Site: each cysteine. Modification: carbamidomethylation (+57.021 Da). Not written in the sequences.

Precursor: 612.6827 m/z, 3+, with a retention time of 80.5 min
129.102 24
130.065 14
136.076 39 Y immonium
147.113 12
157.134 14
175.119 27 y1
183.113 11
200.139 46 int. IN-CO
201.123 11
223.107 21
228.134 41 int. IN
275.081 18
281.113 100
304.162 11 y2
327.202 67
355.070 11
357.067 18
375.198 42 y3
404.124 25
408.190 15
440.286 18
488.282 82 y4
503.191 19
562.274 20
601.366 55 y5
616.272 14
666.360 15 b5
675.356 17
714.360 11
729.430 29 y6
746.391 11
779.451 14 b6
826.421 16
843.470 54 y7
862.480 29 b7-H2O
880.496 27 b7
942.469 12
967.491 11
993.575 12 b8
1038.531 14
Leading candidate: KLW[+3.9949]AYLTINQLLAER
Match probability: 85%
Calculated mass: 1835.0305 Da | Precursor mass error: -2.3 ppm | Bonds covered: 10 of 14 | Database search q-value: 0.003 | Stretches of unproven order: K1-Y5

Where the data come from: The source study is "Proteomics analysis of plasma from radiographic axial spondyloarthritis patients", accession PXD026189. Derived from Homo sapiens. Experimental condition: material: depleted plasma; time: baseline; treatment: none (pre-treatment); clinical group: axial spondyloarthritis, responder. The proteins underwent trypsin digestion. Which instrument? Q Exactive HF.